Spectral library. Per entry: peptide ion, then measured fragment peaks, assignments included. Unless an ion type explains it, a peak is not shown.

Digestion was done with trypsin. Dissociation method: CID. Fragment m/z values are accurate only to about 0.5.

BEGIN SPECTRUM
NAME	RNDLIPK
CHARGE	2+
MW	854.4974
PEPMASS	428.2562
| M/Z | Int. | label |
| --- | --- | --- |
| 612.5 | 1.000 | b5 |
| 244.2 | 0.389 | y2 |
| 613.5 | 0.254 | b5 iso1 |
| 386.3 | 0.125 | b3 |
| 226.2 | 0.114 | y2-H2O |
| 470.4 | 0.083 | y4 |
| 499.4 | 0.061 | b4 |
| 584.5 | 0.035 | a5 |
| 147.2 | 0.018 | y1 |
| 387.3 | 0.016 | b3 iso1 |
| 471.5 | 0.015 | y4 iso1 |
| 500.4 | 0.011 | b4 iso1 |
END SPECTRUM
Confidence: 99%

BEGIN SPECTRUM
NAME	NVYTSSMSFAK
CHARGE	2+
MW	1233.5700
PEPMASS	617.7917
| M/Z | Int. | label |
| --- | --- | --- |
| 1021.6 | 1.000 | y9 |
| 609.0 | 0.381 | prec-H2O²⁺ |
| 1022.6 | 0.286 | y9 iso1 |
| 858.5 | 0.284 | y8 |
| 377.2 | 0.110 | b3 |
| 214.0 | 0.108 | b2 |
| 757.5 | 0.106 | y7 |
| 583.4 | 0.085 | y5 |
| 186.1 | 0.080 | a2 |
| 565.3 | 0.066 | b5 |
| 859.4 | 0.064 | y8 iso1 |
| 1003.5 | 0.061 | y9-H2O |
| 511.4 | 0.056 | y9²⁺ |
| 670.5 | 0.046 | y6 |
| 870.5 | 0.038 | b8 |
| 584.5 | 0.032 | y5 iso1 |
END SPECTRUM
Confidence: 99%

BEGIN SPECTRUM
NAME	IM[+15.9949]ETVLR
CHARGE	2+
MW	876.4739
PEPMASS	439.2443
| M/Z | Int. | label |
| --- | --- | --- |
| 617.5 | 1.000 | y5 |
| 430.4 | 0.440 | prec-H2O²⁺ |
| 618.5 | 0.255 | y5 iso1 |
| 382.8 | 0.210 | y6²⁺ |
| 261.1 | 0.160 | b2 |
| 488.4 | 0.156 | y4 |
| 764.6 | 0.156 | y6 |
| 288.3 | 0.065 | y2 |
| 390.2 | 0.063 | b3 |
| 765.5 | 0.059 | y6 iso1 |
| 387.4 | 0.042 | y3 |
| 599.5 | 0.029 | y5-H2O |
| 175.2 | 0.029 | y1 |
| 491.4 | 0.027 | b4 |
| 489.4 | 0.026 | y4 iso1 |
END SPECTRUM
Confidence: 99%

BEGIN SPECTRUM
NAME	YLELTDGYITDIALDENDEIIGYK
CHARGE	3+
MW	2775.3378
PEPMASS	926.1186
| M/Z | Int. | label |
| --- | --- | --- |
| 911.4 | 1.000 | y16²⁺ |
| 1316.0 | 0.940 | b23²⁺ |
| 1149.3 | 0.768 | b20²⁺ |
| 1195.7 | 0.645 | y10 |
| 1284.6 | 0.615 | b11 |
| 735.0 | 0.535 | b13²⁺ |
| 1397.8 | 0.534 | b12 |
| 1468.8 | 0.532 | b13 |
| 955.4 | 0.516 | b8 |
| 1205.5 | 0.460 | b21²⁺ |
| 951.5 | 0.450 | y8 |
| 367.2 | 0.401 | y3 |
| 1196.7 | 0.384 | y10 iso1 |
| 1308.7 | 0.368 | y11 |
| 1080.6 | 0.364 | y9 |
| 1068.6 | 0.354 | b9 |
| 699.5 | 0.311 | b12²⁺ |
| 1234.5 | 0.258 | b22²⁺ |
| 480.3 | 0.253 | y4 |
| 837.4 | 0.249 | y7 |
| 1129.9 | 0.243 | y20²⁺ |
| 1251.1 | 0.238 | y22²⁺ |
| 1169.7 | 0.234 | b10 |
| 849.3 | 0.218 | b15²⁺ |
| 722.4 | 0.208 | y6 |
| 1050.6 | 0.181 | b9-H2O |
| 1469.8 | 0.176 | b13 iso1 |
| 1021.8 | 0.171 | y18²⁺ |
| 1092.6 | 0.168 | b19²⁺ |
| 620.3 | 0.159 | b5 |
END SPECTRUM
Confidence: 99%

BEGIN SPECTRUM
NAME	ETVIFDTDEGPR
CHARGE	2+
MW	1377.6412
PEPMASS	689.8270
| M/Z | Int. | label |
| --- | --- | --- |
| 936.5 | 1.000 | y8 |
| 789.4 | 0.466 | y7 |
| 937.5 | 0.430 | y8 iso1 |
| 1049.6 | 0.211 | y9 |
| 425.2 | 0.183 | b4-H2O |
| 1050.7 | 0.174 | y9 iso1 |
| 790.4 | 0.172 | y7 iso1 |
| 674.4 | 0.147 | y6 |
| 573.2 | 0.132 | y5 |
| 525.5 | 0.131 | y9²⁺ |
| 572.3 | 0.125 | b5-H2O |
| 312.2 | 0.111 | b3-H2O or y3-NH3 |
| 443.3 | 0.103 | b4 |
| 330.2 | 0.084 | b3 |
| 675.4 | 0.067 | y6 iso1 |
| 918.4 | 0.063 | y8-H2O |
| 458.3 | 0.061 | y4 |
| 329.3 | 0.060 | y3 |
| 415.3 | 0.059 | a4 |
| 681.1 | 0.055 | prec-H2O²⁺ |
| 1148.6 | 0.055 | y10 |
| 788.6 | 0.050 | b7-H2O |
| 590.3 | 0.046 | b5 |
| 1149.7 | 0.031 | y10 iso1 |
| 444.3 | 0.031 | b4 iso1 |
| 771.4 | 0.026 | y7-H2O |
| 272.2 | 0.023 | y2 |
| 921.6 | 0.022 | b8 |
END SPECTRUM
Confidence: 99%